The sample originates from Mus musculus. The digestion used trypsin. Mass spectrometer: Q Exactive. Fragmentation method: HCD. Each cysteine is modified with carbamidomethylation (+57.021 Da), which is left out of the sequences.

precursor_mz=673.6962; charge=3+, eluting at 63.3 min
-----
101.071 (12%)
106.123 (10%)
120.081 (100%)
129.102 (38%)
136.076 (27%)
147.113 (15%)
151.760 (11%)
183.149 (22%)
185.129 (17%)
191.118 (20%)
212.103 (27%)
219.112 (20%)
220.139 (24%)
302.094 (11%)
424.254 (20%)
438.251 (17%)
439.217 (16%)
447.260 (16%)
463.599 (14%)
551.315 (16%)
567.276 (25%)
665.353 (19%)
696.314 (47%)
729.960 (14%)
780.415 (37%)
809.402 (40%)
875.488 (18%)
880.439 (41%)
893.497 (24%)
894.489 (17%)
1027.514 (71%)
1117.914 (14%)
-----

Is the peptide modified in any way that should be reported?
No reportable modification.

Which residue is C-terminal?
K = lysine.

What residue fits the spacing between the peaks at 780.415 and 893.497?
Taking the difference yields 113.082, in agreement with leucine or isoleucine (L/I), residue mass 113.084.

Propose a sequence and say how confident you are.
{"ETKPIPNLVFAIEQYEK": "99%"}

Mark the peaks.
147.113,y1
439.217,y3
567.276,y4
696.314,y5
809.402,y6
880.439,y7
1027.514,y8
780.415,b7
893.497,b8
447.260,b8^2+
129.102,y1-18
551.315,b5-18
875.488,b8-18
438.251,b8-18^2+
185.129,internal AI
191.118,internal FA-28
212.103,internal PN
219.112,internal FA
424.254,internal PNLV
101.071,Imm-Q
120.081,Imm-F
136.076,Imm-Y